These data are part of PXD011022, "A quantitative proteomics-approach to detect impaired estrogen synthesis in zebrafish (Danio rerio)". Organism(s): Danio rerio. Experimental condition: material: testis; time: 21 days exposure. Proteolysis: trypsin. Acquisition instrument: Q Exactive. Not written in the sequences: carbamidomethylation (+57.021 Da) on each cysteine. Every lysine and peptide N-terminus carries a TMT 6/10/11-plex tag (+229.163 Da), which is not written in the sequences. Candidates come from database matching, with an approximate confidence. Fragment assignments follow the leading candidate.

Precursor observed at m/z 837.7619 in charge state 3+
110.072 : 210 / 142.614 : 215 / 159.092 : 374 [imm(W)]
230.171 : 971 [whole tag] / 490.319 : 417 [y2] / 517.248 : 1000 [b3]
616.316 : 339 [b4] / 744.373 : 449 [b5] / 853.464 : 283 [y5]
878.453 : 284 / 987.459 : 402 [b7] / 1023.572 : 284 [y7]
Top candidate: N(deam)GDVQNELTTWGLSFENK
Confidence: 0.85
Also possible: none in contention
PTMs: deamidation on N1
Molecular formula: C105[13C]8H173N25[15N]2O37
Calculated mass: 2510.2695 Da
Share of listed intensity explained: 86%
Cleavages seen: 7 of 17
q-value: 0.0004
From protein: Piwi-like protein 1 (piwil1, Q8UVX0)
Protein positions: 428-445
Measured neutral mass: 2510.264 Da
Order not fixed by the main ion series: N1-D3, N6-E7, L8-W11, G12-L13, S14-E16, N17-K18